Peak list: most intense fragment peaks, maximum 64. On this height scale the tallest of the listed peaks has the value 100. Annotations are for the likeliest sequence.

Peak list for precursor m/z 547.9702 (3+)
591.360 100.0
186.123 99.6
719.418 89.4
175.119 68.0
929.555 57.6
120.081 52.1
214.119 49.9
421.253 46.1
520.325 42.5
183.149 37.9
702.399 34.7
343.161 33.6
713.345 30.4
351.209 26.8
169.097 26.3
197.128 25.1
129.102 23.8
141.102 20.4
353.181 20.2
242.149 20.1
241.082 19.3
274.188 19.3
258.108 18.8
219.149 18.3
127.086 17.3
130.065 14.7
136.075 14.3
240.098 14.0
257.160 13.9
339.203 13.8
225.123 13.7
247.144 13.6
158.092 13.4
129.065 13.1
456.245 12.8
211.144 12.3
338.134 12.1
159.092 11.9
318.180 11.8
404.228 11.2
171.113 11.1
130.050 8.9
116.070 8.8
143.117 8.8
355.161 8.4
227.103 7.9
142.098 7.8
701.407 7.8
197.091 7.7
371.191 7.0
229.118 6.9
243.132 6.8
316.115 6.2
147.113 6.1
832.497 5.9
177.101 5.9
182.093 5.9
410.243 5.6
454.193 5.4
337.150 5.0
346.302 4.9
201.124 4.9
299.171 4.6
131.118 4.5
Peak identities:
F immonium	120.08
internal AV-CO	143.12
y1-NH3+	158.09
internal AV	171.11
y1+	175.12
internal PL-CO	183.15
a2+	186.12
b2-NH3+	197.09
internal VE-CO	201.12
internal PL	211.14
b2+	214.12
internal VF-CO	219.15
internal EI-H2O	225.12
internal EP	227.10
internal VE	229.12
internal QE-H2O	240.10
internal IQ	242.15
internal EI	243.13
internal VF	247.14
y2-NH3+	257.16
internal QE	258.11
y2+	274.19
internal QAV	299.17
internal AVF	318.18
internal QEP-H2O	337.15
internal PLQ	339.20
b3+	343.16
internal EIQ-H2O	353.18
internal QEP	355.16
internal EIQ	371.19
y3-NH3+	404.23
y3+	421.25
b4+	456.25
y4+	520.33
y5+	591.36
y6-NH3+	702.40
b6+	713.35
y6+	719.42
y7+	832.50
y8+	929.56
Likeliest peptide: NVEIQEPLQAVFVR - 0.99
Modified residues: none | Monoisotopic mass: 1640.8886 Da | Precursor mass error: +0.1 ppm | Matched intensity: 78% | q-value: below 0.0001 | From protein: FeS assembly protein SufD (sufD, A0A0B6AN83) | Observed mass: 1640.889 Da

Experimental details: Species: Priestia megaterium NBRC 15308 = ATCC 14581. Experimental condition: strain: NBRC 15308 (ATCC 14581). Peptides were produced with trypsin as the protease. Which instrument? Q Exactive.